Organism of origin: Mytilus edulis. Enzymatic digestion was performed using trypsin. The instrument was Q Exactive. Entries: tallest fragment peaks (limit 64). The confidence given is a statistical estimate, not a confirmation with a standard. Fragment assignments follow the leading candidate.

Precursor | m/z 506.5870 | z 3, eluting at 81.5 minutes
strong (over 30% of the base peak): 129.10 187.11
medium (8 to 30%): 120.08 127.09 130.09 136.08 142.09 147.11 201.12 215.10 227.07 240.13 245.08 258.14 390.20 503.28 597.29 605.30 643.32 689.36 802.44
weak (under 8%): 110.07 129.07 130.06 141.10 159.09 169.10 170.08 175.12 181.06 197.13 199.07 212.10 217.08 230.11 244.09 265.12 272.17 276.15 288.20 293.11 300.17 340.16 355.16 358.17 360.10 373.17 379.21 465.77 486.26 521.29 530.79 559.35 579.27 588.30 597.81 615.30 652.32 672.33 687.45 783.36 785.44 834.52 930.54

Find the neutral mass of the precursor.
Mass (neutral) 1516.739 Da, computed as (m/z − 1.00728) × 3.

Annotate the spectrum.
[(129.10, "y1-H2O"), (130.09, "y1-NH3"), (147.11, "y1"), (159.09, "Imm-W"), (187.11, "a2"), (215.10, "b2"), (217.08, "int. ED-CO"), (227.07, "int. ED-H2O"), (244.09, "int. NE"), (245.08, "int. ED"), (258.14, "y2-H2O"), (272.17, "int. LW-CO"), (276.15, "y2"), (300.17, "int. LW"), (373.17, "y3-NH3"), (390.20, "y3"), (465.77, "y7++"), (486.26, "y4-NH3"), (503.28, "y4"), (521.29, "y8-H2O++"), (643.32, "y10-H2O++"), (652.32, "y10++"), (672.33, "y5-NH3"), (689.36, "y5"), (802.44, "y6"), (930.54, "y7")]

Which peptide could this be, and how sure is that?
DVEDEKLWINEK 99%

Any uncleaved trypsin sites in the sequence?
1: after K6.